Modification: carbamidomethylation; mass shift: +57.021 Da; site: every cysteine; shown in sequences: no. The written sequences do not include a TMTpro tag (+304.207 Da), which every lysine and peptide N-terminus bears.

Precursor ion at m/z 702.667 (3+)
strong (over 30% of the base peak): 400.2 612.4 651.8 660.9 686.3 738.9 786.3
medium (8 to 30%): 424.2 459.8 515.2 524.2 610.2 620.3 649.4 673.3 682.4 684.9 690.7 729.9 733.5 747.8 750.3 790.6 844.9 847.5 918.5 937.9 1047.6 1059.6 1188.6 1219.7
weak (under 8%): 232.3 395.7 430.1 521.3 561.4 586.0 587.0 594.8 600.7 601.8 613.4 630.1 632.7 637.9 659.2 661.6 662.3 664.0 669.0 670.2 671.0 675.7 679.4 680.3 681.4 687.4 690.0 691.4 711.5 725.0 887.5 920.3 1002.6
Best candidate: GEELGGAEGDTSSPDPAGR, probability 99%
Elemental formula: C79[13C]7H137N23[15N]2O36
Matched intensity: 66%
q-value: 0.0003
Observed mass: 2104.979 Da
Matched peaks: 232.3 y2 | 400.2 y4 | 515.2 y5 | 612.4 y6 | 786.3 y8 | 887.5 y9 | 1002.6 y10 | 1059.6 y11 | 1188.6 y12 | 594.8 y12++ | 620.3 b3 | 733.5 b4 | 790.6 b5 | 847.5 b6 | 918.5 b7 | 459.8 b7++ | 1047.6 b8 | 1219.7 b10 | 610.2 b10++ | 660.9 b11++ | 747.8 b13++ | 937.9 b17++ | 682.4 y7-NH3 | 651.8 b11-H2O++ | 738.9 b13-H2O++ | 844.9 b15-H2O++ | 613.4 y6 isotope

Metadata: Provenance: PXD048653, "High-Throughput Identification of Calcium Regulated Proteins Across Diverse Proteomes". Biological source: Homo sapiens. Recorded for this sample: strain: HEK293T; material: cell lysate, soluble fraction after heating; treatment: thermal gradient 42-62 °C (PISA); fraction: 2. Enzyme used for proteolysis: trypsin. Precursors were fragmented using CID; instrument: Orbitrap Eclipse. Fragment masses are of low resolution, good to about 0.5 m/z.